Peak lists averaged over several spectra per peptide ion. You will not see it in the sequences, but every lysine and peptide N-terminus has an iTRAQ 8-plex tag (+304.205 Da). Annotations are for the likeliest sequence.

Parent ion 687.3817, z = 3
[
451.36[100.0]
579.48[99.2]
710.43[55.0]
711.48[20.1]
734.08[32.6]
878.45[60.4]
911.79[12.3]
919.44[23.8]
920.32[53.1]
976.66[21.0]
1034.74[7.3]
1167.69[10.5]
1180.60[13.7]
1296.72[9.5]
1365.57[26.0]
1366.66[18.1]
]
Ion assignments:
| m/z | ion |
|---|---|
| 451.36 | y1 |
| 710.43 | y4 |
| 976.66 | b7 |
| 1180.60 | b9 |
| 711.48 | y4 13C |
Plausible peptides:
1. MIGVEAAGFGLDSGK (90%)
Modifications: only the fixed ones | Bonds covered: 4 of 14 | Stretches of unproven order: M1-A7, G8-F9, G10-L11, D12-G14

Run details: The sample was obtained from Arabidopsis thaliana. The technique used to fragment the peptides was CID. The fragment scans are low resolution (about ±0.5 m/z).